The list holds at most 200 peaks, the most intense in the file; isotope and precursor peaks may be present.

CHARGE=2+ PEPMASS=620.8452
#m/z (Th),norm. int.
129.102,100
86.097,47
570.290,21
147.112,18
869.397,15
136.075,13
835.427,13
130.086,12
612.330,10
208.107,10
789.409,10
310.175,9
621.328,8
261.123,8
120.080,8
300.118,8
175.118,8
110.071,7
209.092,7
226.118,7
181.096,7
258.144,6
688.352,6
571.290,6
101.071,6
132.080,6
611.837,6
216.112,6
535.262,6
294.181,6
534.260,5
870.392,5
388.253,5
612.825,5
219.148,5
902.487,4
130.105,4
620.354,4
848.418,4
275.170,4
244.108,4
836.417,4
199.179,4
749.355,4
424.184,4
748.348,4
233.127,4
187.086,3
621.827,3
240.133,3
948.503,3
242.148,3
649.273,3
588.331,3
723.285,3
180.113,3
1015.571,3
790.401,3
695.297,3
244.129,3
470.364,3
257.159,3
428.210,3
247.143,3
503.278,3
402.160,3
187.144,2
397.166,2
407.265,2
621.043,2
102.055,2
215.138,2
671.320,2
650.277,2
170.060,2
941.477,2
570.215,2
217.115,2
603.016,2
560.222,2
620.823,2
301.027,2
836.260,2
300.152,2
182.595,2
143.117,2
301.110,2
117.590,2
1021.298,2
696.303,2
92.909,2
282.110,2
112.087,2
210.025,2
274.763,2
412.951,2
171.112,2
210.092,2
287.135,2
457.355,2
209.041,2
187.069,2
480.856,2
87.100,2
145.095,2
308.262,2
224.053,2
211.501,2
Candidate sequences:
* QPILTNADLQK, 99%
Calculated monoisotopic mass: 1239.6823 Da
Bonds covered: 8 of 10
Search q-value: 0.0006
Protein: Glutamate synthase [NADPH] large chain (gltB, A0A0K2GHL8)
Species: Nitrospira moscoviensis
Annotated peaks:
| m/z | ion |
|---|---|
| 147.112 | y1 |
| 275.170 | y2 |
| 388.253 | y3 |
| 503.278 | y4 |
| 688.352 | y6 |
| 789.409 | y7 |
| 902.487 | y8 |
| 1015.571 | y9 |
| 226.118 | b2 |
| 129.102 | y1-H2O |
| 130.086 | y1-NH3 |
| 257.159 | y2-H2O |
| 258.144 | y2-NH3 |
| 208.107 | b2-H2O |
| 209.092 | b2-NH3 |
| 835.427 | b8-H2O |
| 836.417 | b8-NH3 |
| 948.503 | b9-H2O |
| 101.071 | a1 |
| 611.837 | precursor-H2O 2+ |
| 612.330 | precursor-NH3 2+ |
| 287.135 | internal-TNA |
| 300.152 | internal-ADL |
| 301.110 | internal-NAD |
| 402.160 | internal-TNAD |
| 428.210 | internal-ADLQ |
| 86.097 | Imm-L/I |
| 87.100 | Imm-L/I isotope |
| 130.105 | y1-H2O isotope |

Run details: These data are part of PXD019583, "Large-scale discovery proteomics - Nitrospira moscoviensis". The sample was obtained from Nitrospira moscoviensis. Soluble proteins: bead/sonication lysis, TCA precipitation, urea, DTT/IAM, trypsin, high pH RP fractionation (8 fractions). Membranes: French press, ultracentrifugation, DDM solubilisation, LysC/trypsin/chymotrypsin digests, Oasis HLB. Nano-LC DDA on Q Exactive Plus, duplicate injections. Protein cleavage by trypsin.